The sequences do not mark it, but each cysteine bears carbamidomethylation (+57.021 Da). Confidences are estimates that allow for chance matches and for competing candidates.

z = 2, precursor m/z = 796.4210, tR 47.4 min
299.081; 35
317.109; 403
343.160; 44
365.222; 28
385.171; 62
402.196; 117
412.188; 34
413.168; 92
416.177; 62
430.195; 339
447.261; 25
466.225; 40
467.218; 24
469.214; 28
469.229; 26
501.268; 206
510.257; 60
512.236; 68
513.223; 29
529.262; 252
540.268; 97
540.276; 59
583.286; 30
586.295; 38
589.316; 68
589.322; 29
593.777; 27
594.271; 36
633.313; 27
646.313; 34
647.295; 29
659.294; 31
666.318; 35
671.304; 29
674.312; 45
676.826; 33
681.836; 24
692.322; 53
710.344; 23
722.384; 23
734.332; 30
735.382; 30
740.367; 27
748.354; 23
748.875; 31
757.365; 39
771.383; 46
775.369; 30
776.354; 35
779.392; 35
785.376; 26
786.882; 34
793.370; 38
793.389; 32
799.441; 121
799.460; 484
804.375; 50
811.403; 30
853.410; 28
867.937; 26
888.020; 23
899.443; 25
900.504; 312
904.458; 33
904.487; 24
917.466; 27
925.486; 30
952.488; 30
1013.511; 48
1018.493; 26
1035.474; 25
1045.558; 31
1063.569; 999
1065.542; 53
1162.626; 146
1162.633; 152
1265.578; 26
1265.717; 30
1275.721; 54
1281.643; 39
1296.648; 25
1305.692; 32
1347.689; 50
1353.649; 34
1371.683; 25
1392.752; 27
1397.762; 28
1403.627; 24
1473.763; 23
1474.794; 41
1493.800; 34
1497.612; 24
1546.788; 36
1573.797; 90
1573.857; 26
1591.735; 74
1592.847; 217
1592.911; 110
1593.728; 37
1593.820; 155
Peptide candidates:
1. SNDLVYTPIEEAIK, fairly confident, 90%
Modifications: none
Monoisotopic mass: 1590.8141 Da
Mass error: +8.4 ppm
Explained intensity: 55%
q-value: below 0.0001
Protein match: ATP-dependent 6-phosphofructokinase (pfkA, A0A3M7L7P1)
Neutral mass: 1590.827 Da
Residues the ladder does not order: S1-D3, P8-I9, E10-K14
Peak annotations: y9 (1063.569); y7 (799.460); b3 (317.109); b4 (430.195); y8 (900.504); b5 (529.262); a5 (501.268); y10 (1162.633); a4 (402.196); PIEEA internal (540.268); b4-NH3 (413.168); b5-NH3 (512.236); y11 (1275.721); b6 (692.322); b6-H2O (674.312); NDL internal (343.160); b7 (793.370); b7-NH3 (776.354); b4-H2O (412.188); y9-H2O (1045.558); b7-H2O (775.369); y5 (589.322); PIEE internal (469.229)

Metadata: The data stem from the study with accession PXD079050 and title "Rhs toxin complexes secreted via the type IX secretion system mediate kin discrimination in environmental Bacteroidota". The sample originates from Chryseobacterium nematophagum. Experimental condition: material: culture supernatant (secreted proteins); time: overnight culture; extract: TCA precipitation. Enzyme used for proteolysis: trypsin. Measured on timsTOF HT.